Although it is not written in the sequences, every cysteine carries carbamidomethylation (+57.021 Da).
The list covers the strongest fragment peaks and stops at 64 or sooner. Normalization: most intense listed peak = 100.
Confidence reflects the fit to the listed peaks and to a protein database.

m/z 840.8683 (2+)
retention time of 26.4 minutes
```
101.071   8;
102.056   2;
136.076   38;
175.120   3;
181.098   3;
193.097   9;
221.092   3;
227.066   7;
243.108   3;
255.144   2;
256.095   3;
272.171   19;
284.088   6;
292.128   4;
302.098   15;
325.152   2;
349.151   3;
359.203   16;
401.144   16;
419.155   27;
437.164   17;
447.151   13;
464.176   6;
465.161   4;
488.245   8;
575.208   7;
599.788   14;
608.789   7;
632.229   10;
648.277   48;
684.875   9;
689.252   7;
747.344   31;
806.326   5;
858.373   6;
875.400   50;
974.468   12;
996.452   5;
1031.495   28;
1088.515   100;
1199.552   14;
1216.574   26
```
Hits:
  EN[Deamidated]GYQGGVQVCESPR | near certain, 98%
Chemical formula: C68H105N21O27S
Precursor error: +0.7 ppm
Species: Toxoplasma gondii
Neutral mass: 1679.722 Da
Order taken from the database: E1-G3
Peak labels:
```
101.071   8 "Imm-Q";
102.056   2 "a1";
136.076   38 "Imm-Y";
175.120   3 "y1";
181.098   3 "?";
193.097   9 "int(GY-CO)";
221.092   3 "int(GY)";
227.066   7 "b2-H2O";
243.108   3 "int(QGG)";
255.144   2 "y2-NH3";
256.095   3 "?";
272.171   19 "y2";
284.088   6 "b3-H2O";
292.128   4 "int(YQ)";
302.098   15 "b3";
325.152   2 "?";
349.151   3 "int(GYQ)";
359.203   16 "y3";
401.144   16 "?";
419.155   27 "?";
437.164   17 "a4";
447.151   13 "b4-H2O";
464.176   6 "int(N[Deamidated]GYQ)";
465.161   4 "b4";
488.245   8 "y4";
575.208   7 "b5-H2O";
599.788   14 "y11-H2O(2+)";
608.789   7 "y11(2+)";
632.229   10 "b6-H2O";
648.277   48 "y5";
684.875   9 "?";
689.252   7 "b7-H2O";
747.344   31 "y6";
806.326   5 "b8";
858.373   6 "y7-NH3";
875.400   50 "y7";
974.468   12 "y8";
996.452   5 "?";
1031.495   28 "y9";
1088.515   100 "y10";
1199.552   14 "y11-NH3";
1216.574   26 "y11"
```

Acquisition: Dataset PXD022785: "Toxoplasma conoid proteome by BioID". The sample under study is from Toxoplasma gondii RH. The sample: strain: RH Δku80 TATi; material: tachyzoites; treatment: biotin; dose: 150 µM; time: 24 h; medium: ED1 medium in human foreskin fibroblasts; extract: streptavidin pulldown. Proteolysis: trypsin. Acquisition instrument: Q Exactive.